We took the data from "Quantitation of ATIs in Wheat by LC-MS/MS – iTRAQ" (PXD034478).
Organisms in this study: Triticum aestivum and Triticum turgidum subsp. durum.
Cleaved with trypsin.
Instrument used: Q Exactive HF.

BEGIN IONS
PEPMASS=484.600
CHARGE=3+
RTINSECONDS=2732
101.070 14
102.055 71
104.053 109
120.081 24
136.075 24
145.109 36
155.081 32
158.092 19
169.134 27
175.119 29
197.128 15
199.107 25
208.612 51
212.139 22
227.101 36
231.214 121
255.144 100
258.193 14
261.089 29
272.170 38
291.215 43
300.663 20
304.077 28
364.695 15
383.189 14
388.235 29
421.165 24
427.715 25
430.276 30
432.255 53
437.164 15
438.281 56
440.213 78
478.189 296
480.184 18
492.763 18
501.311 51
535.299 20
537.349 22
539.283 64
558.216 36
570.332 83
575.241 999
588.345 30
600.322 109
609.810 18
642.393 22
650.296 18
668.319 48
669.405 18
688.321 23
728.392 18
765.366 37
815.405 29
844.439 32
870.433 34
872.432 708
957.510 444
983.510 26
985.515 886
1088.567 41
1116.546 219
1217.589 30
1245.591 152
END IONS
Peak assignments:
y1 +K[iTRAQ4plex]	291.215
y2 +C[Methylthio]	440.213
y3 +V	539.283
y4 +E	668.319
y5 +P	765.366
y5(2+)	383.189
b1 +[iTRAQ4plex]-L	258.193
b3 +TA	430.276
b4 +A	501.311
b5 +S	588.345
b5-18	570.332
b6-18	669.405
E immonium	102.055
whole tag	145.109
Peptide: [iTRAQ4plex]-LTAASVPEVC[Methylthio]K[iTRAQ4plex]
Confidence: 0.90
Mods: an iTRAQ 4-plex tag on the N-terminus, methylthio (MMTS) blocking on C10 and an iTRAQ 4-plex tag on K11 | Molecular formula: C57[13C]6H110N14[15N]2O18S2 | Calculated mass: 1450.7767 Da | Share of listed intensity explained: 11% | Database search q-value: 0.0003 | Precursor neutral mass: 1450.778 Da
Probable co-eluting peptide: [iTRAQ4plex]-SRPDQSGLMELPGC[Methylthio]PR, 4+, precursor 483.99. Ions: y1 175.119, y2 272.170, y3 421.165, y4 478.189, y5 575.241, b4 600.322, y6 688.321, b6 815.405, b7 872.432, b8 985.515, b10 1245.591